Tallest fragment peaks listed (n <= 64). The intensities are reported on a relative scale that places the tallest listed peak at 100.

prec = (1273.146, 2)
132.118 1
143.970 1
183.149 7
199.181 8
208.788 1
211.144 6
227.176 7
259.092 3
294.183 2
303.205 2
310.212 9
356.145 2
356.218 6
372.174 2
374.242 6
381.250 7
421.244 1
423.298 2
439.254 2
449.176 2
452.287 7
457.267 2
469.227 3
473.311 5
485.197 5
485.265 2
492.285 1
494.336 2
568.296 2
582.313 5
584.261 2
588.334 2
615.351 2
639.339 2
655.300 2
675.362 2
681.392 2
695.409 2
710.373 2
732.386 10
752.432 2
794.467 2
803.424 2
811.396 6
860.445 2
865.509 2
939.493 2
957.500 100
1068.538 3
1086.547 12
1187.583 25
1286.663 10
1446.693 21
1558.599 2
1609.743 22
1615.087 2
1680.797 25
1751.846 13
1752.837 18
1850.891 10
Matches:
1. LIEEPIVAAYC(cam)VTEPGAGSDVAGVK (confidence 99%)
Backbone bonds with an ion: 21 of 24
Protein match: Medium-chain specific acyl-CoA dehydrogenase, mitochondrial (LOC113507884, A0A7E5X1R8)
Protein positions: 149-173
Precursor neutral mass: 2544.277 Da
Fragment assignments:
132.118 1 "unassigned"
143.970 1 "unassigned"
183.149 7 "int PI-CO"
199.181 8 "a2"
208.788 1 "unassigned"
211.144 6 "int PI"
227.176 7 "b2"
259.092 3 "int EE"
294.183 2 "unassigned"
303.205 2 "y3"
310.212 9 "int PIV"
356.145 2 "int EEP"
356.218 6 "b3"
372.174 2 "int IEE"
374.242 6 "y4"
381.250 7 "int PIVA"
421.244 1 "unassigned"
423.298 2 "unassigned"
439.254 2 "int EPIV"
449.176 2 "unassigned"
452.287 7 "int PIVAA"
457.267 2 "a4"
469.227 3 "int IEEP"
473.311 5 "y5"
485.197 5 "int PGAGSD"
485.265 2 "b4"
492.285 1 "unassigned"
494.336 2 "unassigned"
568.296 2 "unassigned"
582.313 5 "b5"
584.261 2 "unassigned"
588.334 2 "y6"
615.351 2 "int PIVAAY"
639.339 2 "unassigned"
655.300 2 "unassigned"
675.362 2 "y7"
681.392 2 "unassigned"
695.409 2 "b6"
710.373 2 "unassigned"
732.386 10 "y8"
752.432 2 "unassigned"
794.467 2 "b7"
803.424 2 "y9"
811.396 6 "unassigned"
860.445 2 "y10"
865.509 2 "b8"
939.493 2 "y11-H2O"
957.500 100 "y11"
1068.538 3 "y12-H2O"
1086.547 12 "y12"
1187.583 25 "y13"
1286.663 10 "y14"
1446.693 21 "y15"
1558.599 2 "unassigned"
1609.743 22 "y16"
1615.087 2 "unassigned"
1680.797 25 "y17"
1751.846 13 "y18"
1752.837 18 "y18 iso1"
1850.891 10 "y19"

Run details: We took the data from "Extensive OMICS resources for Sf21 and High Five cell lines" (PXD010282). Organisms in this study: Spodoptera frugiperda and Trichoplusia ni. Experimental condition: strain: High Five; material: cells; extract: tryptic peptides, high pH reversed-phase prefractionated; method: MaxQuant Andromeda peak list, HCD FTMS. Enzyme: trypsin. Multiply charged fragments may be listed at their singly charged m/z, since the data were charge-deconvoluted.